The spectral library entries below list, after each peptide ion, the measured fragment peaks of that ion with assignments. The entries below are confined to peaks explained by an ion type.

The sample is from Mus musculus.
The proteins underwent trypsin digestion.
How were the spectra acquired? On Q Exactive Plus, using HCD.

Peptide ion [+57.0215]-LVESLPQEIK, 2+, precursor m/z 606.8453
84.045 9 E-H2O immonium
84.081 13 K-NH3 immonium
86.097 73 L/I immonium
101.071 9 Q immonium
102.055 6 E immonium
129.102 18 y1-H2O
130.086 9 y1-NH3
143.118 100 a1
147.113 15 y1
173.128 4 internal-SL-CO
183.150 5 internal-LP-CO
201.123 10 internal-SL
211.144 7 internal-LP
226.119 11 internal-PQ
229.118 16 internal-VE
242.186 70 a2
270.181 15 b2
355.161 21 internal-PQE
371.230 5 a3
399.224 5 b3
468.246 15 b4-H2O
614.350 39 y5
814.468 9 y7
925.496 6 y8-H2O
943.509 28 y8
1042.578 8 y9
Match confidence: 85%

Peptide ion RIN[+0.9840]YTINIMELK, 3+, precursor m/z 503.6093
104.053 11 M immonium
112.087 11 R-NH3 immonium
129.102 48 y1-H2O
130.086 33 y1-NH3
136.075 39 Y immonium
147.112 56 y1
260.196 52 y2
316.160 11 b5-H2O++
359.171 11 internal-NIM
371.228 22 y3-H2O
374.172 18 internal-IME
385.218 86 b3
389.241 19 y3
488.214 20 internal-NIME
520.278 62 y4
548.280 60 b4
616.339 27 y5-NH3
621.333 35 a5
631.317 84 b5-H2O
633.362 24 y5
649.329 100 b5
730.375 16 y6-NH3
734.415 16 a6
747.406 50 y6
762.414 23 b6
876.454 24 b7
Match confidence: 98%